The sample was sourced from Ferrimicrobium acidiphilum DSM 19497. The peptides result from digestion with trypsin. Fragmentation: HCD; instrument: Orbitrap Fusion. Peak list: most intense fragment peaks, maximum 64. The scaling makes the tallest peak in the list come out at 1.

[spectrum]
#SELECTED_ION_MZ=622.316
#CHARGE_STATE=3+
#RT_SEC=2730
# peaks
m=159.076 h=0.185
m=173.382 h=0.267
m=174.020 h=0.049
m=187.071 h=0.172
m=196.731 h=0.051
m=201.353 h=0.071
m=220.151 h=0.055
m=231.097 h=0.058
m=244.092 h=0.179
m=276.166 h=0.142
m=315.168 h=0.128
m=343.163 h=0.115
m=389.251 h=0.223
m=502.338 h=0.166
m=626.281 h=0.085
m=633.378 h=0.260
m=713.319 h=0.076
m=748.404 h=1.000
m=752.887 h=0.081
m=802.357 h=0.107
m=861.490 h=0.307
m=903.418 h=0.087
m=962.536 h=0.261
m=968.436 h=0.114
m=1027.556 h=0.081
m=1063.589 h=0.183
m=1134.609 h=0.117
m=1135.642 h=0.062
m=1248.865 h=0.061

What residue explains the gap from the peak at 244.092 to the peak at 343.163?
Between the peaks lies a gap of 99.071, matching valine (V), for which the residue mass is 99.068.

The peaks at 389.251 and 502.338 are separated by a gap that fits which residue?
Difference 113.087, in line with leucine or isoleucine (L/I) (residue mass 113.084).

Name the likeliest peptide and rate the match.
DAGVTESAATTIDMLLTR
Estimated probability: 0.99

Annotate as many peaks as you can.
a2 159.076, b2 187.071, int TE 231.097, b3 244.092, y2 276.166, a4 315.168, b4 343.163, y3 389.251, y4 502.338, y5 633.378, b8-H2O 713.319, y6 748.404, y14-H2O++ 752.887, b9 802.357, y7 861.490, b10 903.418, y8 962.536, y9 1063.589, y10 1134.609

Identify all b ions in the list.
b2, b3, b4, b9 and b10.

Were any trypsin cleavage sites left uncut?
None were missed.